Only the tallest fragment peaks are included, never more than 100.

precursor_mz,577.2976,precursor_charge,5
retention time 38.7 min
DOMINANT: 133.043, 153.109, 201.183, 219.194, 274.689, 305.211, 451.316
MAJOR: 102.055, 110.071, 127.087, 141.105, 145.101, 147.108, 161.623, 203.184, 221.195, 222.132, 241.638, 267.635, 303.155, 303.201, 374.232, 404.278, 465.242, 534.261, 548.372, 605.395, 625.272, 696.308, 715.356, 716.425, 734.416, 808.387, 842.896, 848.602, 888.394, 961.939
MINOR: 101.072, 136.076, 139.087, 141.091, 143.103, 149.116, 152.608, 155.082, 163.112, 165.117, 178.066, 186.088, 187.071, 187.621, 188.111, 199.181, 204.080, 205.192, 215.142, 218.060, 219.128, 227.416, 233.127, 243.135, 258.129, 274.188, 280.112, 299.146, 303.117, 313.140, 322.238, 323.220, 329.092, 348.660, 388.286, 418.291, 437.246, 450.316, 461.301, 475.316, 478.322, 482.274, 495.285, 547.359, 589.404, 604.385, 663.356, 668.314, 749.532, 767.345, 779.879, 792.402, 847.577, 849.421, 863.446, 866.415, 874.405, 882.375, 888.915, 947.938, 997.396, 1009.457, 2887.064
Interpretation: [iTRAQ8plex]-C[Carbamidomethyl]C[Carbamidomethyl]AADDK[iTRAQ8plex]EGC[Carbamidomethyl]FLLEGPK[iTRAQ8plex]
Est. probability: 99%
Other possibilities: none in contention
Chemical formula: C102[13C]21H200N31[15N]3O38S3
Precursor error: -0.8 ppm
Share of listed intensity explained: 39%
Bonds covered: 14 of 16
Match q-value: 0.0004
Observed mass: 2881.452 Da
Ion assignments: 102.055 [immonium E], 133.043 [immonium C(cam)], 274.689 [y2++], 303.201 [y3++], 305.211 [intact tag], 437.246 [a1], 451.316 [y1], 465.242 [b1], 548.372 [y2], 605.395 [y3], 625.272 [b2], 668.314 [a3], 696.308 [b3], 715.356 [b7++], 716.425 [y4-H2O], 767.345 [b4], 779.879 [b8++], 792.402 [internal DDK[iTRAQ8plex]E], 808.387 [b9++], 882.375 [b5], 888.394 [b10++], 961.939 [b11++], 997.396 [b6], 1009.457 [b12-H2O++]

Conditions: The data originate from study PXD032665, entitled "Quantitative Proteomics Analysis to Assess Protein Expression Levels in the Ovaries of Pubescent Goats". This one is from Capra hircus. Conditions of this sample: strain: Anhui white goat; material: ovary; itraq mix: prepubertal and pubertal ovaries. Protease for the digest: trypsin. Acquired on Q Exactive HF.